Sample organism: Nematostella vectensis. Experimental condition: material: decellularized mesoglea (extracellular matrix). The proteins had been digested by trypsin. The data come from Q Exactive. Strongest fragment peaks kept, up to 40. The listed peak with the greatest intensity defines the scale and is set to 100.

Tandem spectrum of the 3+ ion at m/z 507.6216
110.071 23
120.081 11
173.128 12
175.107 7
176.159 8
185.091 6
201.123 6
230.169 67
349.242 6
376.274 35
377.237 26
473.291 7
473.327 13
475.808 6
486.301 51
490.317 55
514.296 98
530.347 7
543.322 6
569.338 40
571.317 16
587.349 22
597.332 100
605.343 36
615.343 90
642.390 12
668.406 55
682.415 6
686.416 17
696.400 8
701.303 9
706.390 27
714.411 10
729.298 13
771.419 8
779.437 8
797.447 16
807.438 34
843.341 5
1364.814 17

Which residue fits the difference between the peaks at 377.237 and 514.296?
Difference 137.059, in line with histidine (H) (residue mass 137.059).

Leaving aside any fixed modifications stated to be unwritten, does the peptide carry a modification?
Yes. On the peptide: a TMT 6/10/11-plex tag on the N-terminus and a TMT 6/10/11-plex tag on K9.

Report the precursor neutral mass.
From (m/z − 1.00728) × 3 we get 1519.843 Da.

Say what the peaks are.
mz,ion
376.274,y1
490.317,y2
605.343,y3
706.390,y4
807.438,y5
377.237,b1
514.296,b2
615.343,b3
714.411,b4
473.291,y2-NH3
597.332,b3-H2O
696.400,b4-H2O
797.447,b5-H2O
349.242,a1
486.301,a2
587.349,a3
686.416,a4
173.128,int. TV-CO
201.123,int. TV
110.071,H immonium
120.081,F immonium
230.169,tag ion

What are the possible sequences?
[+229.1629]-FHTVTTDNK[+229.1629]
Match probability: 99%
Other candidates: none in contention

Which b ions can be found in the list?
b1, b2, b3 and b4.

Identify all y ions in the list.
y1, y2, y3, y4 and y5.

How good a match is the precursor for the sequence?
Theoretical m/z 507.6206; mass error +1.9 ppm.

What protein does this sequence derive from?
Gamma-aminobutyric acid receptor subunit beta (NEMVEDRAFT_v1g85497, A7RL25), residues 95 to 103.